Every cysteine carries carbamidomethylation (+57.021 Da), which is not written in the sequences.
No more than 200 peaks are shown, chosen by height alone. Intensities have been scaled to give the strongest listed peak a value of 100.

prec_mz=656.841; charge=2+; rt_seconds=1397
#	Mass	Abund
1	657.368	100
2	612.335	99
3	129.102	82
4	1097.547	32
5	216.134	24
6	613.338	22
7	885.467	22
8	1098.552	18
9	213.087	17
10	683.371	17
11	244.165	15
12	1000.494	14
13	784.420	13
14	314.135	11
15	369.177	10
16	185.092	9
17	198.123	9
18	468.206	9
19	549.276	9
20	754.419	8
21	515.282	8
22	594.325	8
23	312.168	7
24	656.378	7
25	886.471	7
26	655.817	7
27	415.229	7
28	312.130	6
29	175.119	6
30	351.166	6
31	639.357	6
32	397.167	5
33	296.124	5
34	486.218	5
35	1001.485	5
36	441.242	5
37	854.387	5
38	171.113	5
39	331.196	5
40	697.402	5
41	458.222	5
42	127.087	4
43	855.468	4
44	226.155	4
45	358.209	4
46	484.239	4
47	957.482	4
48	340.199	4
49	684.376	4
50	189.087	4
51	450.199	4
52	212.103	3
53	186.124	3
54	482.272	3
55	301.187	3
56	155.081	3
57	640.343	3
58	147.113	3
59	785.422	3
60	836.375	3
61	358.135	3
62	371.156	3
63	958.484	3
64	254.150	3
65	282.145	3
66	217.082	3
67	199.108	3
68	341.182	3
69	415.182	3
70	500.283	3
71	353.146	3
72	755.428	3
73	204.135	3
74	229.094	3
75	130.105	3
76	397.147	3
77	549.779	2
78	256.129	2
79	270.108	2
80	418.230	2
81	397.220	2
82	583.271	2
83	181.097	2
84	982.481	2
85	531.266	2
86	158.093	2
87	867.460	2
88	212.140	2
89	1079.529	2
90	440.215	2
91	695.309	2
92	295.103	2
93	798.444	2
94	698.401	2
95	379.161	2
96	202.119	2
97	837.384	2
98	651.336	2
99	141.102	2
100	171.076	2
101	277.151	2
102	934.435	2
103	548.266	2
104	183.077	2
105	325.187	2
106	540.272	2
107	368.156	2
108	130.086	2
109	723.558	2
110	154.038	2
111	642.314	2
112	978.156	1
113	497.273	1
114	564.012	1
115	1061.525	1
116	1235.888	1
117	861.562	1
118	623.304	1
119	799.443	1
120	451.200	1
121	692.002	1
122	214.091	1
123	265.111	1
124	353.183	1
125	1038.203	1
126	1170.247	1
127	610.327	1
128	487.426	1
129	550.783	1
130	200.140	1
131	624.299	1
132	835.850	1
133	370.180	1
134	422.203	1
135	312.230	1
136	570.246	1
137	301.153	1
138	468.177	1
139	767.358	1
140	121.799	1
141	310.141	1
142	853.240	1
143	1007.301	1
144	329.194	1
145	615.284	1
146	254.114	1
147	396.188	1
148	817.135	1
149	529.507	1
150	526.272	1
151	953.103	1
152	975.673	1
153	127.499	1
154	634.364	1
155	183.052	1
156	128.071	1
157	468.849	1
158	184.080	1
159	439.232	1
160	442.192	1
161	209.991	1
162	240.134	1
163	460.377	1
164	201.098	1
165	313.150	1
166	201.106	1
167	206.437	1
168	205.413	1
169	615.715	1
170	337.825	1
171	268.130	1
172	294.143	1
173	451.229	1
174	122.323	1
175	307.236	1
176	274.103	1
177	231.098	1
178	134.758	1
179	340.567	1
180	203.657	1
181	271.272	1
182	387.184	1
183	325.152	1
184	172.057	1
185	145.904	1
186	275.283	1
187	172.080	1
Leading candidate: SKPDTTAPPSSPK
Probability: 99%
Mods: none
Intensity explained: 55%
Bond coverage: 11 of 12
Source protein: Calnexin (CANX, P27824)
Organism: Homo sapiens
Observed mass: 1311.667 Da
Fragment assignments: y6 at 612.34, y1-H2O at 129.10, y11 at 1097.55, b2 at 216.13, y6+i at 613.34, y9 at 885.47, y11+i at 1098.55, internal PD at 213.09, y7 at 683.37, y2 at 244.17, y10 at 1000.49, y8 at 784.42, internal PDT at 314.14, internal PPSS at 369.18, internal PS at 185.09, b2-H2O at 198.12, y11^2 at 549.28, y5 at 515.28, y6-H2O at 594.33, y9+i at 886.47, internal PDT-H2O at 296.12, internal PDTTA at 486.22, y3 at 331.20, y2-H2O at 226.16, y7+i at 684.38, internal DT-CO at 189.09, y1 at 147.11, y8+i at 785.42, internal PPS at 282.15, internal DT at 217.08, b2-NH3 at 199.11, internal KPD at 341.18, internal PDTT at 415.18, y1-H2O+i at 130.11, y11^2+i at 549.78, y4 at 418.23, internal PDTTAP at 583.27, b10 at 982.48, y9-H2O at 867.46, y11-H2O at 1079.53, y11-H2O^2 at 540.27, y1-NH3 at 130.09, y5-H2O at 497.27, internal PD+i at 214.09, internal APPS at 353.18, internal PPSS+i at 370.18

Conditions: Sample origin: Homo sapiens. Fragmentation = HCD.